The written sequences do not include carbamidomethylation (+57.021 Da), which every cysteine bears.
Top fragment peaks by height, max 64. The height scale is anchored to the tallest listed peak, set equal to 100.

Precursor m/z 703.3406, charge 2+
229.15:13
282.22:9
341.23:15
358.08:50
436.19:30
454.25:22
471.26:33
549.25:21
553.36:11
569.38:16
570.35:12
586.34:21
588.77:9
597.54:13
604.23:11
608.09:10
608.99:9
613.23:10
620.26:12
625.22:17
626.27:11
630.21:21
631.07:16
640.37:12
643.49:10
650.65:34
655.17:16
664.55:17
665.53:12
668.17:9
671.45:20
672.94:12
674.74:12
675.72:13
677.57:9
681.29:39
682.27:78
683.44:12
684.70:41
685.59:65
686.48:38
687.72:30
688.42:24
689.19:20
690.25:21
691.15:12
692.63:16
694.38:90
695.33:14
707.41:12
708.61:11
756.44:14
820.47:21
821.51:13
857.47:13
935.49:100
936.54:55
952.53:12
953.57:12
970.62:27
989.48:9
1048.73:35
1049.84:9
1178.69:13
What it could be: {"NNEIDIGTLCTR": "99%"}
Modifications: only the fixed ones; Chemical formula: C56H96N18O22S; Mass error: -0.1 ppm; Bonds covered: 8 of 11; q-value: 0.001; Measured neutral mass: 1404.667 Da; Cleavage: one end was not made by the enzyme
What each peak is:
y8 935.49
prec-H2O^2 694.38
y8+i 936.54
b3 358.08
b6-H2O 681.29
y9 1048.73
y5 650.65
b4 471.26
y3 436.19
b9 970.62
b4-NH3 454.25
b5 586.34
y7 820.47
y4 549.25
b5-NH3 569.38
b3-NH3 341.23
b7 756.44
b8 857.47
y7+i 821.51
b2 229.15
b9-NH3 953.57
b9-H2O 952.53
y6 707.41
y9+i 1049.84

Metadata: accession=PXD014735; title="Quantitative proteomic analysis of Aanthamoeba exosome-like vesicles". Organism: Acanthamoeba castellanii. Recorded for this sample: strain: ATCC 30010; material: extracellular vesicles from culture supernatant; medium: PYG medium (proteose peptone yeast extract glucose); extract: exosome-like vesicle protein, trypsin digest, desalted. Cleaved with trypsin. Fragmentation by CID; spectra measured on LTQ Orbitrap. Low-resolution MS/MS; allow 0.5 m/z on fragment masses.